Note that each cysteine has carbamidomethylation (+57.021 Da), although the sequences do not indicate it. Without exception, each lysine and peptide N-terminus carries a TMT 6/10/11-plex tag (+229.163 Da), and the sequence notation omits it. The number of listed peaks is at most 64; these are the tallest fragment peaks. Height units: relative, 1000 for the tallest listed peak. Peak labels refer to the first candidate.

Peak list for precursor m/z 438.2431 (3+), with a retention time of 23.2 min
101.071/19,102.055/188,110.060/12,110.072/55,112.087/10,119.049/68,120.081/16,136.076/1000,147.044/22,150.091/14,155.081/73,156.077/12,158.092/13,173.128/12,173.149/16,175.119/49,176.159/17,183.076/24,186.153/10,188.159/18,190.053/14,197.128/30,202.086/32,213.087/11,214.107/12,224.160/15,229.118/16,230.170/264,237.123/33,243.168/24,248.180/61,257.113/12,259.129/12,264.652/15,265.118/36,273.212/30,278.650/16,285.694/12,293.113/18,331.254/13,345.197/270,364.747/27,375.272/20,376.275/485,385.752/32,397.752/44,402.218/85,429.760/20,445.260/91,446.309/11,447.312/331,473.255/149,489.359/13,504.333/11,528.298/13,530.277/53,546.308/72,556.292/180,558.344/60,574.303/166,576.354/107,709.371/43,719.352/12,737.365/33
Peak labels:
102.055,imm(E)
136.076,imm(Y)
224.160,y_2++
230.170,cleaved tag
237.123,TY-CO internal
265.118,TY internal
293.113,YE internal
345.197,b_1
376.275,y_1
402.218,b_2
445.260,a_3
447.312,y_2
473.255,b_3
546.308,a_4
556.292,b_4-H2O
558.344,y_3-H2O
574.303,b_4
576.354,y_3
709.371,a_5
719.352,b_5-H2O
737.365,b_5
Best hit: N[Deamidated]GATYEAK
Match confidence: 0.99
Runners-up: n/a
Modified residues: deamidation on N1
Monoisotopic mass: 1311.7076 Da
Precursor error: -0.1 ppm
Matched intensity: 78%
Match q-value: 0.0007
Protein: Serine protease HTRA1 (HTRA1, Q92743)
Residues: 234-241
Measured neutral mass: 1311.707 Da

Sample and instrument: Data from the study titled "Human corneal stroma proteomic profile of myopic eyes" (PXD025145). The origin of the sample is Homo sapiens. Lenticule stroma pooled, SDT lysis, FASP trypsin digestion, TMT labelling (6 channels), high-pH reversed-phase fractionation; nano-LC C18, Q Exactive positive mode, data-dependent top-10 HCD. The peptides result from digestion with trypsin. Fragment spectra were generated by HCD and measured on Q Exactive.